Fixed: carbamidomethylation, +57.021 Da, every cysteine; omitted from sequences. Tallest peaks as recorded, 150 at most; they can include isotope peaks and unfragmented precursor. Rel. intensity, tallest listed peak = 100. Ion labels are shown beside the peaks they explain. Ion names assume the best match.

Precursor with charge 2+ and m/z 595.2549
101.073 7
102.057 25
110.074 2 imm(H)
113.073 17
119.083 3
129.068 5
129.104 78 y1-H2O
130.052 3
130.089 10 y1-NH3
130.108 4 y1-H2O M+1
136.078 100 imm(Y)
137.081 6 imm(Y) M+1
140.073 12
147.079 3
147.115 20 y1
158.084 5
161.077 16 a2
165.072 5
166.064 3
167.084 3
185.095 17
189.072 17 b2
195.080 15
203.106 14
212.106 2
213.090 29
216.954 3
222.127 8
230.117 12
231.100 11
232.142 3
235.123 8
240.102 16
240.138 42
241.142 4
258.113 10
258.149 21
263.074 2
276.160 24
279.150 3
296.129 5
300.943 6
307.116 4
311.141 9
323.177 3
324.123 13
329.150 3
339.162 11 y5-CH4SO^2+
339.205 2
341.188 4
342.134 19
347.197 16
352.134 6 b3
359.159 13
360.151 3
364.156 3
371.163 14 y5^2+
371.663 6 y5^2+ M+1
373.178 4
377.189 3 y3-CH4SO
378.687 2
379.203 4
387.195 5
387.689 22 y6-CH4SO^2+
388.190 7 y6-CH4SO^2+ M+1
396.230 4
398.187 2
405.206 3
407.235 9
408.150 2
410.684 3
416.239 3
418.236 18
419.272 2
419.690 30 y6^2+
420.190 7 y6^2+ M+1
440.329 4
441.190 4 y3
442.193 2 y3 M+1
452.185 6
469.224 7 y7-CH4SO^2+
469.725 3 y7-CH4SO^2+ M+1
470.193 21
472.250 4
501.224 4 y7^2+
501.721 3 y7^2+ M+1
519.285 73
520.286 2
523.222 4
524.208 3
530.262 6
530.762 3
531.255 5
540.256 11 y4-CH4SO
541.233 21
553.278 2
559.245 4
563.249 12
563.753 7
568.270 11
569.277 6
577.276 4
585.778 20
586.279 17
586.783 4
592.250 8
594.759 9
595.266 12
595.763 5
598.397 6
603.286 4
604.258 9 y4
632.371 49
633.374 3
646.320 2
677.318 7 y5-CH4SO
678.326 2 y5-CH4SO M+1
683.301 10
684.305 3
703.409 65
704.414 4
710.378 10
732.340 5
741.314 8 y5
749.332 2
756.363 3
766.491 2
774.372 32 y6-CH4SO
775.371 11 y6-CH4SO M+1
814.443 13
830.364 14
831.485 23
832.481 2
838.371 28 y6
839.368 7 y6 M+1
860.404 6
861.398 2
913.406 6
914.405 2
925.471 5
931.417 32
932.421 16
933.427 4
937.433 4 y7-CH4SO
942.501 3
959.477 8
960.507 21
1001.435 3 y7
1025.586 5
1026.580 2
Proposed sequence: GMYPHYM(+15.99)M(+15.99)K
Confidence: 0.99
PTMs: oxidation on M7 and oxidation on M8; Theoretical neutral mass: 1188.4766 Da; Share of listed intensity explained: 31%; From protein: Glutamine--fructose-6-phosphate aminotransferase [isomerizing] (glmS, A0A2X0QFP9); Residues: 248-256; Protein's organism: Brochothrix thermosphacta; Measured neutral mass: 1188.495 Da
Probably mixed in: EKTFDYEEK (2+), giving 258.149 is b2, 276.160 is y2, 405.206 is y3, 568.270 is y4, 683.301 is y5, 830.364 is y6, 913.406 is b7, 931.417 is y7

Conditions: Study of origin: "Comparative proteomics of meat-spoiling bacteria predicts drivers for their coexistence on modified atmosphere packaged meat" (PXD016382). Recorded for this sample: material: bacterial cells; medium: meat simulation medium; time: exponential growth phase. Enzyme used for proteolysis: trypsin. The spectra come from Q Exactive HF-X, and fragmentation was by HCD.